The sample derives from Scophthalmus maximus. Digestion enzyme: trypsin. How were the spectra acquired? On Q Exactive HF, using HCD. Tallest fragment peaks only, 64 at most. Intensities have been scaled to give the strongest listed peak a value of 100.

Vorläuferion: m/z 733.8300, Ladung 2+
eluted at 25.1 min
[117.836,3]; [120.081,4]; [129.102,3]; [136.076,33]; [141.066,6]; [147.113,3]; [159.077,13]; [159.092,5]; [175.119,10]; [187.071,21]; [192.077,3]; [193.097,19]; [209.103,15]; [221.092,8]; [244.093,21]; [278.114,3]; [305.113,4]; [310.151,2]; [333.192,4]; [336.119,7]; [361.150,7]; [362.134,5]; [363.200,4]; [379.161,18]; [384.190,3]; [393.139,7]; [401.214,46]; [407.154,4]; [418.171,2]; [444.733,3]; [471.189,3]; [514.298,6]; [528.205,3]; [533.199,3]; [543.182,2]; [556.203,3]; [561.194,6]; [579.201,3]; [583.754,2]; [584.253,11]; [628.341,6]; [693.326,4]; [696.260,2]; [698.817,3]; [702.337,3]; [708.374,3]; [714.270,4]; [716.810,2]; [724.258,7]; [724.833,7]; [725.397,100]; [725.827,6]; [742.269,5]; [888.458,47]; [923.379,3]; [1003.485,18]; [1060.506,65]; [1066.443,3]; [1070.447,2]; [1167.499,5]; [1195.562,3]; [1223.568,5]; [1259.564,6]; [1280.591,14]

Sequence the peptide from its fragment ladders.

The precursor is at m/z 733.8300, its charge is 2+, and its neutral mass is 1465.645 Da.

y series from the C-terminal end, starting value H2O + H+ (19.018):
y1 175.119: +156.101 = R
y3 401.214: +226.095 = perhaps E + P (order unknown)
y4 514.298: +113.084 = L/I
y5 628.341: +114.043 = N
y6 725.397: +97.056 = P
y7 888.458: +163.061 = Y
y8 1003.485: +115.027 = D
y9 1060.506: +57.021 = G
y10 1223.568: +163.062 = Y
y11 1280.591: +57.023 = G
From the last y ion to the whole peptide (MH+): 186.06 = perhaps W, or A + D, or E + G (order unknown)

b-ion ladder, read starting at the N-terminus, from a single proton (1.007):
b ion 187.071: +186.064 = perhaps W, or A + D, or E + G (order unknown)
b ion 244.093: +57.022 = G
b ion 407.154: +163.061 = Y
b ion 579.201: +172.047 = perhaps D + G (order unknown)
b ion 742.269: +163.068 = Y
b ion 1066.443: +324.174 = an unassigned stretch
The gap from the last b ion to the whole peptide (MH+, less water) is 382.20, which corresponds to an unassigned stretch

What the steps support is <gap 186.064>GYGDYPNL<gap 226.095>R; they leave the rest open. L = Leu or Ile.

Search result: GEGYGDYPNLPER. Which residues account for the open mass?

Gap 186.064 -> GE (186.064)
Gap 226.095 -> PE (226.095)
Its calculated mass is 1465.647 Da, and the precursor gives 1465.645.

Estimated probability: 99%
Marked peaks:
136.08  imm Y
159.08  a_2
175.12  y_1
187.07  b_2
193.10  int(GY-CO)
221.09  int(GY)
244.09  b_3
278.11  int(GYG)
336.12  int(YGD)
363.20  y_6++
379.16  a_4
384.19  y_3-NH3
393.14  int(GYGD)
401.21  y_3
407.15  b_4
444.73  y_7++
514.30  y_4
561.19  b_6-H2O
579.20  b_6
628.34  y_5
708.37  y_6-NH3
714.27  a_7
724.26  b_7-H2O
725.40  y_6
742.27  b_7
888.46  y_7
1003.49  y_8
1060.51  y_9
1066.44  b_10
1223.57  y_10
1280.59  y_11